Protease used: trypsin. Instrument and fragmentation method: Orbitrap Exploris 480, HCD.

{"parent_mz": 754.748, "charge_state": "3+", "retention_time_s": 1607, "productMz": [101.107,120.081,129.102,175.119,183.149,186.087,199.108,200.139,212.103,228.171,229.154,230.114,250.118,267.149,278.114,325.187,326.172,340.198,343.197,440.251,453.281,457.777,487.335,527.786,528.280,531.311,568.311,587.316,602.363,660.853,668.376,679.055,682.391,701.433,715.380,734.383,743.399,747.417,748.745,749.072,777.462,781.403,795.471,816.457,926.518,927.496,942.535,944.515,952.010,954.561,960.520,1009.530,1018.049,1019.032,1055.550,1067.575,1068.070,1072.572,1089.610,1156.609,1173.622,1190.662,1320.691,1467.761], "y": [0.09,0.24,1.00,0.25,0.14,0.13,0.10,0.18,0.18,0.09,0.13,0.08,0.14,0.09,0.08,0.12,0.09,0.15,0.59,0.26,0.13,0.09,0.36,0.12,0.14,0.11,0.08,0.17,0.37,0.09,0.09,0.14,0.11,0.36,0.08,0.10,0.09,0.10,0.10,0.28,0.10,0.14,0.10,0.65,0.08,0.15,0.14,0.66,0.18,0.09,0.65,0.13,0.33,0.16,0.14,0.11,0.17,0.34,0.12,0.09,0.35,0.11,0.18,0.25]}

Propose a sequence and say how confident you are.
KVDPNKIFFTQQDVDALKR, probability 0.99

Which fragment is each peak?
175.119,y1
487.335,y4
602.363,y5
701.433,y6
816.457,y7
944.515,y8
1072.572,y9
1173.622,y10
587.316,y10^2
1320.691,y11
660.853,y11^2
1467.761,y12
734.383,y12^2
960.520,y16^2
1067.575,y18^2
228.171,b2
343.197,b3
440.251,b4
682.391,b6
795.471,b7
942.535,b8
1089.610,b9
1190.662,b10
781.403,b13^2
200.139,y3-17^2
927.496,y8-17
1055.550,y9-17
527.786,y9-18^2
528.280,y9-17^2
952.010,y16-17^2
1009.530,y17-17^2
325.187,b3-18
326.172,b3-17
777.462,b7-18
715.380,b12-17^2
101.107,a1
748.745,p-18^3
749.072,p-17^3
212.103,internal-PN
230.114,internal-TQ
340.198,internal-PNK
453.281,internal-PNKI
747.417,internal-PNKIFF
120.081,imm(F)
1068.070,y18^2 M+1

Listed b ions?
b2, b3, b4, b6, b7, b8, b9, b10 and b13.